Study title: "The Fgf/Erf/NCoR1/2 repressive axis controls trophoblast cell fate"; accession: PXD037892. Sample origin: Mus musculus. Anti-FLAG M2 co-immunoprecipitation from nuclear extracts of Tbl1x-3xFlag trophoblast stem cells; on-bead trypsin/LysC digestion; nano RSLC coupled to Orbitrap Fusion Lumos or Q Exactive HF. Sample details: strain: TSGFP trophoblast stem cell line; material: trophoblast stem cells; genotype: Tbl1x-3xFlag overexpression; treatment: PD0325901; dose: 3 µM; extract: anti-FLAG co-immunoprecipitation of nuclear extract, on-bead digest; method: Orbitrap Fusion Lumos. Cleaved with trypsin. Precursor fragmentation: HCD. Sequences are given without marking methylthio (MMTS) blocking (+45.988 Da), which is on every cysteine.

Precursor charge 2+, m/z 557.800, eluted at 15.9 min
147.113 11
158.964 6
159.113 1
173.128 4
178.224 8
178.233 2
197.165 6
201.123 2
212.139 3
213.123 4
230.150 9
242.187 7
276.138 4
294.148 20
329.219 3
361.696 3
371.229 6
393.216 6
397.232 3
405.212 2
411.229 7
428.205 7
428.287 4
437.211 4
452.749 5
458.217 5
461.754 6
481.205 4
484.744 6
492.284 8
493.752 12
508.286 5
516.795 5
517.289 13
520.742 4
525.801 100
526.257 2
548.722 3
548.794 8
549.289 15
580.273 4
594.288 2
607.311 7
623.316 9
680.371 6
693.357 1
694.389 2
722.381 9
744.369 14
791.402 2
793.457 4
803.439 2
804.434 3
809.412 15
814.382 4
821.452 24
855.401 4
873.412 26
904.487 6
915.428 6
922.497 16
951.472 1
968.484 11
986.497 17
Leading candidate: KIEHDVVM(ox)K
Assignment confidence: 99%
Molecular formula: C48H83N13O15S | Matched intensity: 81% | Bond coverage: 8 of 8 | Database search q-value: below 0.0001 | From protein: Leydig cell tumor 10 kDa protein homolog (D8Ertd738e, Q8R1F0) | Residues: 57-65 | Species: Mus musculus | Neutral mass: 1113.585 Da | Order not shown by the fragments: none
Assigned peaks: 147.113 y1 | 294.148 y2 | 393.216 y3 | 492.284 y4 | 607.311 y5 | 744.369 y6 | 873.412 y7 | 437.211 y7++ | 986.497 y8 | 493.752 y8++ | 242.187 b2 | 371.229 b3 | 508.286 b4 | 623.316 b5 | 722.381 b6 | 361.696 b6++ | 821.452 b7 | 411.229 b7++ | 968.484 b8 | 484.744 b8++ | 230.150 y2-CH4SO | 276.138 y2-H2O | 329.219 y3-CH4SO | 428.287 y4-CH4SO | 680.371 y6-CH4SO | 809.412 y7-CH4SO | 855.401 y7-H2O | 405.212 y7-CH4SO++ | 428.205 y7-H2O++ | 922.497 y8-CH4SO | 461.754 y8-CH4SO++ | 803.439 b7-H2O | 904.487 b8-CH4SO | 694.389 a6 | 793.457 a7 | 525.801 p-CH4SO++ | 548.794 p-H2O++ | 549.289 p-NH3++ | 481.205 int EHDV